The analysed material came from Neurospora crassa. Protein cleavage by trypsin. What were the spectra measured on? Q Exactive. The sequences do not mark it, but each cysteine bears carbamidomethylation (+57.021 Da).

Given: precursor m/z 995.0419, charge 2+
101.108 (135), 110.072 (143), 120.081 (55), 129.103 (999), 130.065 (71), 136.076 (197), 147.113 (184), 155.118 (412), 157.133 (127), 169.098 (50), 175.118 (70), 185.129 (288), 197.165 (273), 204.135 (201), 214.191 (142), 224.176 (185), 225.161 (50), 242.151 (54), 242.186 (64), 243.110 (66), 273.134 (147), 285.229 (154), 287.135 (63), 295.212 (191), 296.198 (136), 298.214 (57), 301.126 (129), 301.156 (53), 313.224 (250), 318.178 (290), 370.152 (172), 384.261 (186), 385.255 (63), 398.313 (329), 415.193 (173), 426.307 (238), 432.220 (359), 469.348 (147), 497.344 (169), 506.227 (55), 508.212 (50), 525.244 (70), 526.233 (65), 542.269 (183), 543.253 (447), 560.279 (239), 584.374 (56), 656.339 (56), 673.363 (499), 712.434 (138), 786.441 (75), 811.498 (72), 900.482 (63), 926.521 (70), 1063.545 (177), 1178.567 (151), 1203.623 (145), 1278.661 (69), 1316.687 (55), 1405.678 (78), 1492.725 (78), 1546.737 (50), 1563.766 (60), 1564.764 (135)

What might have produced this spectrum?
{"KLAIASGAVDYNILQNNGK": "firm"}

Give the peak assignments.
129.103 (y1-H2O), 673.363 (y6), 543.253 (y5-NH3), 432.220 (y4), 398.313 (a4), 318.178 (y3), 185.129 (internal LA), 313.224 (b3), 560.279 (y5), 426.307 (b4), 204.135 (y2), 136.076 (imm(Y)), 295.212 (b3-H2O), 224.176 (b2-H2O), 147.113 (y1), 1063.545 (y9), 415.193 (y4-NH3), 497.344 (b5), 285.229 (a3), 1178.567 (y10), 469.348 (a5), 1203.623 (b12), 214.191 (a2), 712.434 (b8), 296.198 (b3-NH3), 101.108 (a1), 157.133 (internal LA-CO), 1492.725 (y14), 786.441 (y7), 811.498 (b9), 926.521 (b10), 243.110 (internal QN), 242.186 (b2), 900.482 (y8), 287.135 (internal ASGA), 1563.766 (y15), 298.214 (internal LAI), 656.339 (y6-NH3), 584.374 (b6), 506.227 (internal DYNI), 242.151 (internal LQ), 301.156 (y3-NH3), 1546.737 (y15-NH3), 225.161 (b2-NH3)

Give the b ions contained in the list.
b2, b3, b4, b5, b6, b8, b9, b10 and b12.

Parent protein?
Adenosine 5'-monophosphoramidase HNT1 (NCU06876, Q7S3H7), residues 128 to 146.